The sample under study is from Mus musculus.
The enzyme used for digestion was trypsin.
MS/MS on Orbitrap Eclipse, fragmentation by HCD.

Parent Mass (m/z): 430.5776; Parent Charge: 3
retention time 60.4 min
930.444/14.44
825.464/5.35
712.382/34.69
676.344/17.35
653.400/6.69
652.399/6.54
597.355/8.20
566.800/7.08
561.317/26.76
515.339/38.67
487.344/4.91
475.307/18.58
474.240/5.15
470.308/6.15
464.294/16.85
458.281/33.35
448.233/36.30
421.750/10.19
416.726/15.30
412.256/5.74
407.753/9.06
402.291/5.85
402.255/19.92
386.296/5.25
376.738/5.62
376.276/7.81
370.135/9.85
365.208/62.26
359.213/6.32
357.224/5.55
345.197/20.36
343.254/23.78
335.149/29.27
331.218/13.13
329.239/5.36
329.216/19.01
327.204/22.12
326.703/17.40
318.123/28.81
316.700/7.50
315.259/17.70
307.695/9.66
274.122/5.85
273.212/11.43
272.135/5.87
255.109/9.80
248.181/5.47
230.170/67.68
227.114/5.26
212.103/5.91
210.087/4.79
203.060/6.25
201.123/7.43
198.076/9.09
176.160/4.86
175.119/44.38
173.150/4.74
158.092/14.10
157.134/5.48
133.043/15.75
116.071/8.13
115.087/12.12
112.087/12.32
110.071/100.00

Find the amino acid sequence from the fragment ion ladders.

The precursor ion (m/z 430.5776, charge 3+) has a neutral mass of 1288.711 Da.

Series: y; read from: C-terminus; start: water plus a proton (19.018):
y1 175.119: +156.101 = R
y2 335.149: +160.030 = C(+57.02)
y3 448.233: +113.084 = L/I
y4 561.317: +113.084 = L/I
y5 676.344: +115.027 = D
From the final y ion to the full peptide (MH+): 613.37 = unidentified residues

The b ions, taken from the N-terminus, build up from a proton (1.007):
b1 343.254: +342.247 = L/I with the terminal +229.16
b2 458.281: +115.027 = D

Between the cleavages of b 458.281 and y 676.344, by the precursor mass: 156.10 = R

Matched to [TMT6plex]-IDRDLLC[Carbamidomethyl]R, 1288.712 Da calc. The mass differences alone cannot distinguish L from I.

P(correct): 99%
Ions assigned: 230.170 = intact tag | 365.208 = b4++ | 175.119 = y1 | 448.233 = y3 | 712.382 = b4-NH3 | 458.281 = b2 | 335.149 = y2 | 318.123 = y2-NH3 | 561.317 = y4 | 343.254 = b1 | 315.259 = a1 | 676.344 = y5 | 133.043 = Imm-C(cam) | 416.726 = y6++ | 930.444 = y7-NH3 | 158.092 = y1-NH3 | 112.087 = Imm-R-NH3 | 421.750 = b5++ | 307.695 = b3++ | 597.355 = b3-NH3 | 272.135 = internal-DR | 274.122 = internal-LC[Carbamidomethyl] | 825.464 = b5-NH3 | 474.240 = y7++